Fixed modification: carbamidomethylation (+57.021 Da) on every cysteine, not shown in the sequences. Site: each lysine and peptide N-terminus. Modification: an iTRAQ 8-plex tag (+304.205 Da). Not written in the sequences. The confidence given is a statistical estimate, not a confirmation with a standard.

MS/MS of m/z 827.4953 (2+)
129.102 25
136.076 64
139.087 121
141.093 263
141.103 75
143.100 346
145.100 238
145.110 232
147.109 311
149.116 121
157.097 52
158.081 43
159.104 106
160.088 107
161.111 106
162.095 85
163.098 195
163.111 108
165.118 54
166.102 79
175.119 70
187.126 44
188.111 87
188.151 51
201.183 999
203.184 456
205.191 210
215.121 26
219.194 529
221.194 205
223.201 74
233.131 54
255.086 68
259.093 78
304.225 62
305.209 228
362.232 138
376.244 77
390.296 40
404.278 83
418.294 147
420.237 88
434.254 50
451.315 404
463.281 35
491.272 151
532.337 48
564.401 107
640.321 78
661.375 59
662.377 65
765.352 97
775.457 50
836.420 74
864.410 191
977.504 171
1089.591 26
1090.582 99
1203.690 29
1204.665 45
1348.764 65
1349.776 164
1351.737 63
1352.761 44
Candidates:
- GEGCGVLILK (confidence 99%)
Formula: C59[13C]14H128N18[15N]2O20S; Monoisotopic mass: 1652.9745 Da; Explained intensity: 20%; Bond coverage: 7 of 9; From protein: McyE protein (mcyE, B0JPV9)
Peak assignments: 305.209 -> intact tag; 362.232 -> b1; 451.315 -> y1; 463.281 -> a2; 491.272 -> b2; 564.401 -> y2; 765.352 -> b5; 836.420 -> a6; 864.410 -> b6; 977.504 -> b7; 1090.582 -> b8; 1203.690 -> b9

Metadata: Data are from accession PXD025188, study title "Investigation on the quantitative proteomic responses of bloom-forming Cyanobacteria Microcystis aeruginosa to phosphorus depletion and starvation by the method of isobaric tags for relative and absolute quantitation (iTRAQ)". The sample under study is from Microcystis aeruginosa. Experimental condition: strain: FACHB-905; material: cells; medium: BG-11 with varied phosphorus; time: 7 days; mixed conditions: phosphorus 5.4 mg/L (2 replicates), 0.054 mg/L (3 replicates), 0 mg/L (3 replicates); fraction: SCX fraction 6. The proteins underwent trypsin digestion. The mass spectrometer used was Q Exactive HF, with HCD as the fragmentation method.